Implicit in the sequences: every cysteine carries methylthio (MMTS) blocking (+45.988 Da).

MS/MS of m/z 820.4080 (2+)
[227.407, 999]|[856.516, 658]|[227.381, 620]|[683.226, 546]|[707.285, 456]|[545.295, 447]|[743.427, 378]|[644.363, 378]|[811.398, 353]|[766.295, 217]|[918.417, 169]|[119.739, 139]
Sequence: CDFTGTLIVVPDVSK
Confidence: fairly confident
Mods: only the fixed ones | Formula: C72H118N16O23S2 | Mass error: +1.1 ppm | Matched intensity: 45% | Bonds covered: 4 of 14 | Protein's organism: Homo sapiens
Peak assignments:
[227.407, 999] ?|[856.516, 658] y8|[227.381, 620] ?|[683.226, 546] ?|[707.285, 456] ?|[545.295, 447] y5|[743.427, 378] y7|[644.363, 378] y6|[811.398, 353] parent-H2O²⁺|[766.295, 217] b7-H2O|[918.417, 169] ?|[119.739, 139] ?

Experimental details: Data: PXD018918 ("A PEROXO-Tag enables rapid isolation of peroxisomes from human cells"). Biological source: Homo sapiens. Conditions of this sample: strain: HEK293T; material: whole-cell lysate; extract: none (whole-cell digest); pool: Control-PEROXO and HA-PEROXO cells combined, high pH fractionated. Digest: trypsin. Tandem mass spectra were obtained on Q Exactive HF-X.